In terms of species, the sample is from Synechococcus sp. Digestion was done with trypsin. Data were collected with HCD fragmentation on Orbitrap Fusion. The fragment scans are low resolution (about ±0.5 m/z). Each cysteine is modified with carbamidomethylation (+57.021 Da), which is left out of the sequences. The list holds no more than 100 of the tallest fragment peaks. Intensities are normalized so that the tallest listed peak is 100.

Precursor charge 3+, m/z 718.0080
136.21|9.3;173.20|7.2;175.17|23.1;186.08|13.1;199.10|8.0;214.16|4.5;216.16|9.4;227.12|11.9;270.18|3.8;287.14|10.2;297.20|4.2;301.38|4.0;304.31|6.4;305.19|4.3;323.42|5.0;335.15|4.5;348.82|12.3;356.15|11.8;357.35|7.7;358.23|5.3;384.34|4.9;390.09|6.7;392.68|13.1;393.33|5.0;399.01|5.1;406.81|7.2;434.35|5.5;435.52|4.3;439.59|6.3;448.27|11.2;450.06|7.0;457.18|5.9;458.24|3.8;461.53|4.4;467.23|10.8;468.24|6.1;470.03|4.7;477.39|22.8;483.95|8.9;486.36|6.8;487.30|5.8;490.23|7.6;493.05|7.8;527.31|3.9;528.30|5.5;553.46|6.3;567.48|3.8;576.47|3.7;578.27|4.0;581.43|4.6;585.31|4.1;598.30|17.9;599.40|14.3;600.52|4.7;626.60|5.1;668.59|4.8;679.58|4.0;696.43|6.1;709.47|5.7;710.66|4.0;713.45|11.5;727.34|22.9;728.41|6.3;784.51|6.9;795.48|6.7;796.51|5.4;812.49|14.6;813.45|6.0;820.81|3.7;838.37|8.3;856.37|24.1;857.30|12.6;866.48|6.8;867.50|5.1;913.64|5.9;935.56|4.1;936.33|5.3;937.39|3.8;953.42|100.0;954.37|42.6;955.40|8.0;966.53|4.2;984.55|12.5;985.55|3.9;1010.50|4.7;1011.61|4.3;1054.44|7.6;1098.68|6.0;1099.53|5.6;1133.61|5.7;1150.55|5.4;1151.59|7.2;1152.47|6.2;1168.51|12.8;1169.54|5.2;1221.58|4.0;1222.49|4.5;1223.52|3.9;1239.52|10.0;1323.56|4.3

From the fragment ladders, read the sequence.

The 3+ precursor at m/z 718.0080 corresponds to a neutral mass of 2151.002 Da.

y fragments, read from the C-terminus, starting with one water and one proton (19.018):
y1 175.17: +156.15 = R
y2 304.31: +129.14 = E
y3 467.23: +162.92 = Y
y4 598.30: +131.07 = M
y5 727.34: +129.04 = E
y6 856.37: +129.03 = E
y7 953.42: +97.05 = P
y8 1054.44: +101.02 = T
y9 1168.51: +114.07 = N
y10 1239.52: +71.01 = A
Remaining mass between the last y ion and MH+: 912.49 = a gap of unknown composition

b fragments, read from the N-terminus, starting with one proton (1.007):
b2 186.08: +185.07 = a gap (could be A + N, or G + K/Q, in either order)
b4 486.36: +300.28 = a gap (could be H + Y, or N + W, in either order)
b? 812.49: +326.13 = a gap consistent with Y + Y
b? 913.64: +101.15 = T
b? 984.55: +70.91 = A
b? 1098.68: +114.13 = N

Together the steps give [185.07 Da][300.28 Da][326.13 Da]TANTPEEMYER, with each open stretch written as its mass.

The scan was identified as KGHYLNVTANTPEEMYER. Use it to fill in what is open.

The gap of 185.07 is KG, calculated 185.116.
The gap of 300.28 is HY, calculated 300.122.
The gap of 326.13 is LNV, calculated 326.195.
The whole peptide comes to 2151.006 Da, against 2151.002 measured.

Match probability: 0.99
Identified fragments: [(175.17, "y1"), (304.31, "y2"), (467.23, "y3"), (598.30, "y4"), (727.34, "y5"), (856.37, "y6"), (953.42, "y7"), (477.39, "y7++"), (1054.44, "y8"), (1168.51, "y9"), (1239.52, "y10"), (186.08, "b2"), (486.36, "b4"), (812.49, "b7"), (913.64, "b8"), (984.55, "b9"), (1098.68, "b10"), (287.14, "y2-NH3"), (838.37, "y6-H2O"), (1150.55, "y9-H2O"), (1221.58, "y10-H2O"), (795.48, "b7-NH3"), (966.53, "b9-H2O"), (483.95, "b9-H2O++"), (713.45, "b6 or b13++"), (136.21, "imm Y"), (728.41, "y5 isotope"), (813.45, "b7 isotope"), (857.30, "y6 isotope"), (954.37, "y7 isotope"), (985.55, "b9 isotope"), (1169.54, "y9 isotope")]